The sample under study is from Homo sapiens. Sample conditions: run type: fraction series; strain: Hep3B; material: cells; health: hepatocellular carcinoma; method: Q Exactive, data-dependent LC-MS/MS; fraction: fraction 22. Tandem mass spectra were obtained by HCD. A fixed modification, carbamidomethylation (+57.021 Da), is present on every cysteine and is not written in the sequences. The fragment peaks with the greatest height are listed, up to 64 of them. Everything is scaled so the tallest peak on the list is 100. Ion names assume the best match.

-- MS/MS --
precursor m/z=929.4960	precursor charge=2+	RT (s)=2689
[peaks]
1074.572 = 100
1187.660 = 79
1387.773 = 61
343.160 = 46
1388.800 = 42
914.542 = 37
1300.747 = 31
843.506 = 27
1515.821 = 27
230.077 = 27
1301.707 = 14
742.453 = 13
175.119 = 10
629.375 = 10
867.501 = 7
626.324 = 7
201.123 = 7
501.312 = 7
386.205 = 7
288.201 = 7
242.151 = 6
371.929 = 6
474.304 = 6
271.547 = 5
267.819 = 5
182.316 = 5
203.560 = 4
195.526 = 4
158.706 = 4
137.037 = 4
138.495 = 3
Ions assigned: 175.119: y(1) +R, 288.201: y(2) +L, 501.312: y(4) +NV, 629.375: y(5) +Q, 742.453: y(6) +L, 843.506: y(7) +T, 914.542: y(8) +A, 1074.572: y(9) +C, 1187.660: y(10) +L, 1300.747: y(11) +L, 1387.773: y(12) +S, 1515.821: y(13) +Q, 230.077: b(2) +ND, 343.160: b(3) +L, 201.123: int. SL, 242.151: int. LQ
Assignment: NDLQSLLCATLQNVLR
Match probability: 0.99
Formula: C78H136N24O26S; Calculated mass: 1856.9778 Da; Error: -0.2 ppm; Bonds covered: 13 of 15; From protein: Importin subunit beta-1 (KPNB1, Q14974); Measured neutral mass: 1856.977 Da; Residues whose order the peaks leave open: N1-D2, N13-V14